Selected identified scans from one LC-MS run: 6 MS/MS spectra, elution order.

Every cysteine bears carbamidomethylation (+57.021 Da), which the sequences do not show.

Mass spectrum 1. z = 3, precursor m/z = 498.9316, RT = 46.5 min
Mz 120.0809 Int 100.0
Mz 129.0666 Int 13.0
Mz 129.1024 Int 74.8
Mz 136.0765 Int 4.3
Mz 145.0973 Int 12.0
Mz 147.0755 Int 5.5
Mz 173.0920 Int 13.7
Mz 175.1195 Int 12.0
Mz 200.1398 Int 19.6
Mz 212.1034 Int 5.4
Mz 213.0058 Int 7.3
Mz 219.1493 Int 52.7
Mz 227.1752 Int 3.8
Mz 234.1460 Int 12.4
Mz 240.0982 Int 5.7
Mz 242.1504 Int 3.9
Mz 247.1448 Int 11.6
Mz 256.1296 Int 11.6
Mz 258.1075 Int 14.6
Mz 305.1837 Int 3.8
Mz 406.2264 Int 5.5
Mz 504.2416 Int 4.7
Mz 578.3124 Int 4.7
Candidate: FVEQLQTATATAKS
Assignment confidence: strong
Competing matches: none
Annotation:
m/z 120.08: Imm-F
m/z 219.15: a2
m/z 200.14: AK internal
m/z 258.11: EQ internal
m/z 173.09: TA internal
m/z 234.15: y2
m/z 145.10: TA-28 internal
m/z 247.14: b2
m/z 240.10: EQ-18 internal
m/z 406.23: y4
m/z 578.31: y6
m/z 504.24: b4
m/z 242.15: QL internal
m/z 305.18: y3

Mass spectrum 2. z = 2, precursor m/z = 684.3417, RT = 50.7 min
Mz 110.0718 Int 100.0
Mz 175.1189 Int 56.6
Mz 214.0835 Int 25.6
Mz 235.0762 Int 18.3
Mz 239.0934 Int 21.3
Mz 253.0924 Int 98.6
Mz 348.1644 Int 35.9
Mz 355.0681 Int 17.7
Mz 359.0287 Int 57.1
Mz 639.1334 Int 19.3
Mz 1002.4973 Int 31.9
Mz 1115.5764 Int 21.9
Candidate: HDLPAMAAAVTDR
Assignment confidence: strong
Competing matches: none
Annotation:
m/z 110.07: Imm-H
m/z 253.09: b2
m/z 175.12: y1
m/z 348.16: b3-18
m/z 1002.50: y10
m/z 1115.58: y11

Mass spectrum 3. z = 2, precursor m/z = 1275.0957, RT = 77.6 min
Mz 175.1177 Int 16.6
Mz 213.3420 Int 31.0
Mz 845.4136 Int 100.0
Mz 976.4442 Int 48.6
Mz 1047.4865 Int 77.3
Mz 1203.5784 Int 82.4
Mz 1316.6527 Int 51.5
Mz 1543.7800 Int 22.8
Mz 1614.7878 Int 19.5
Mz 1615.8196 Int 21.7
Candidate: SGGSTDATEEAGGIIGVAMPTQQSER
Assignment confidence: strong
Competing matches: none
Annotation:
m/z 845.41: y7
m/z 1203.58: y11
m/z 1047.49: y9
m/z 1316.65: y12
m/z 976.44: y8
m/z 1543.78: y15
m/z 175.12: y1

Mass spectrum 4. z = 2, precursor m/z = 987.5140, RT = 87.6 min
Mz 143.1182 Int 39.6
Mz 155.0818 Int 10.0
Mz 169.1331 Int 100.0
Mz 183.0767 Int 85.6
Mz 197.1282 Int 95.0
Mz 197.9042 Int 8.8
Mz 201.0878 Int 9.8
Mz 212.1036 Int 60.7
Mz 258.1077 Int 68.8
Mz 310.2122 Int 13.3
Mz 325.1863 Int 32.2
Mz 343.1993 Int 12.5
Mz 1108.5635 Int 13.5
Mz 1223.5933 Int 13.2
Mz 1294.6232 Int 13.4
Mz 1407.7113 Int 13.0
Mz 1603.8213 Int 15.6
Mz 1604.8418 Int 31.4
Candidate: EAGIPVIADGGLQYSGDIAK
Assignment confidence: strong
Competing matches: none
Annotation:
m/z 183.08: b2-18
m/z 258.11: b3
m/z 1603.82: y16
m/z 1108.56: y11
m/z 1294.62: y13
m/z 310.21: IPV internal
m/z 1223.59: y12
m/z 1407.71: y14
m/z 201.09: b2

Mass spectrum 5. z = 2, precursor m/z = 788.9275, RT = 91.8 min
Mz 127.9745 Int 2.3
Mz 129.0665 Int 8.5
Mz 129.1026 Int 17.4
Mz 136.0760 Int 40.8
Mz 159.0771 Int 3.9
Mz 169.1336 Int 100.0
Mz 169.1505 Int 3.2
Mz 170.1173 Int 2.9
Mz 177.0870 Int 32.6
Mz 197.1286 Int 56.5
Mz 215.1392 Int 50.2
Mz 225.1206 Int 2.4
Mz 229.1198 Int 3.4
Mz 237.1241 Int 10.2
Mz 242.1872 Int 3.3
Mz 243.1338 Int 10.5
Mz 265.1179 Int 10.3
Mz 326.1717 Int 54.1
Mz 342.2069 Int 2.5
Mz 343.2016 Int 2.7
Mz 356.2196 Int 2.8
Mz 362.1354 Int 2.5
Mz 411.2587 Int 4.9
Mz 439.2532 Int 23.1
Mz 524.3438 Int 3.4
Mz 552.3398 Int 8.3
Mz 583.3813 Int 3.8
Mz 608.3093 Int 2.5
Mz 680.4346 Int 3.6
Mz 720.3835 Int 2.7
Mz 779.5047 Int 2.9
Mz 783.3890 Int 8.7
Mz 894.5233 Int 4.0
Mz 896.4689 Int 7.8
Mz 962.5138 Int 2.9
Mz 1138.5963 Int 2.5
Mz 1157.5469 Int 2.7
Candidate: EIPVEILKVDTYTG
Assignment confidence: strong
Competing matches: none
Annotation:
m/z 326.17: PVE internal
m/z 215.14: a2
m/z 136.08: Imm-Y
m/z 177.09: y2
m/z 439.25: b4
m/z 243.13: b2
m/z 783.39: y7
m/z 552.34: PVEIL internal
m/z 896.47: y8
m/z 411.26: a4
m/z 159.08: y2-18
m/z 680.43: PVEILK internal
m/z 356.22: EIL internal
m/z 1138.60: y10
m/z 225.12: b2-18

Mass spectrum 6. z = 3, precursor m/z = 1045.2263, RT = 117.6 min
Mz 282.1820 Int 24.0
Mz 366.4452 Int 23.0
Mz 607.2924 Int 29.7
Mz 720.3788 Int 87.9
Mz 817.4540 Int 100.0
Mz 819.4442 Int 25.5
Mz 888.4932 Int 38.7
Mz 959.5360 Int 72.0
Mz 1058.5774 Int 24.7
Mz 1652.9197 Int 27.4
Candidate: NHANVAIVVSPESYPAIIEAVAAGGTSLVQR
Assignment confidence: strong
Competing matches: none
Annotation:
m/z 817.45: y8
m/z 720.38: b7
m/z 959.54: y10
m/z 888.49: y9
m/z 607.29: b6
m/z 1652.92: y17
m/z 819.44: b8
m/z 1058.58: y11
m/z 282.18: PAI internal

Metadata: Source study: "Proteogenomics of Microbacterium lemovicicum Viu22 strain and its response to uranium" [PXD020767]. Organism of origin: Microbacterium sp. LEw-1055. Sample details: strain: Viu22. Digestion of the proteins employed trypsin. Tandem mass spectra were obtained on Q Exactive HF.